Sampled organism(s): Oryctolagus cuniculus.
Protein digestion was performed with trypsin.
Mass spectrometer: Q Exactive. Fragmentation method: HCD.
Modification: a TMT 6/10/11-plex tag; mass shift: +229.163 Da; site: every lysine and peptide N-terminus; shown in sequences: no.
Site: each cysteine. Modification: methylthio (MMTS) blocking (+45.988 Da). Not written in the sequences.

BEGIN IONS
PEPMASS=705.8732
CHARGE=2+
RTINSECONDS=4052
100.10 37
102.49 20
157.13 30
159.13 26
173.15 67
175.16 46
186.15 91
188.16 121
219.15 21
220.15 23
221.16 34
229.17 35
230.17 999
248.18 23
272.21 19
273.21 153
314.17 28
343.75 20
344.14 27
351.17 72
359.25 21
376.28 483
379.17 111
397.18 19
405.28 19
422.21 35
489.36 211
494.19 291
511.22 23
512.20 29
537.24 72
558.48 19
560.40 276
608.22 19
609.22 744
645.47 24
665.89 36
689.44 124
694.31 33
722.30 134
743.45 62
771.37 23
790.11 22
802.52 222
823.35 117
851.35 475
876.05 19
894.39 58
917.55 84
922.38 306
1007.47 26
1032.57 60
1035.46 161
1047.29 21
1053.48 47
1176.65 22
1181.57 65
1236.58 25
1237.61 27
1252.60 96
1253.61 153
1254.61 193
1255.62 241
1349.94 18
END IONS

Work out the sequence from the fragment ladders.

The 2+ precursor ion, m/z 705.8732, has neutral mass 1409.732 Da.

y series, reading in from the C-terminus, initial value water plus a proton (19.018):
y1 376.28: +357.26 = K(+229.16)
y2 489.36: +113.08 = L/I
y3 560.40: +71.04 = A
y4 689.44: +129.04 = E
y5 802.52: +113.08 = L/I
y6 917.55: +115.03 = D
y7 1032.57: +115.02 = D
The gap from the last y ion to the whole peptide (MH+) is 378.17, which corresponds to C(+45.99) with the terminal +229.16

b series, reading in from the N-terminus, initial value a proton (1.007):
b1 379.17: +378.16 = C(+45.99) with the terminal +229.16
b2 494.19: +115.02 = D
b3 609.22: +115.03 = D
b4 722.30: +113.08 = L/I
b5 851.35: +129.05 = E
b6 922.38: +71.03 = A
b7 1035.46: +113.08 = L/I
The whole peptide (MH+ - H2O) lies 357.27 above the last b ion, matching K(+229.16)

The matching sequence is CDDLEALK, which has a calculated mass of 1409.730 Da. Telling L from I takes more than these masses.

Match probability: 0.99
Annotated peaks:
ion	m/z
tag ion	230.17
internal LEA	314.17
internal DDL	344.14
a1	351.17
y1-NH3	359.25
y1	376.28
b1	379.17
y2	489.36
b2	494.19
y3	560.40
b3	609.22
y4	689.44
a4	694.31
b4	722.30
y5	802.52
a5	823.35
b5	851.35
a6	894.39
y6	917.55
b6	922.38
a7	1007.47
y7	1032.57
b7	1035.46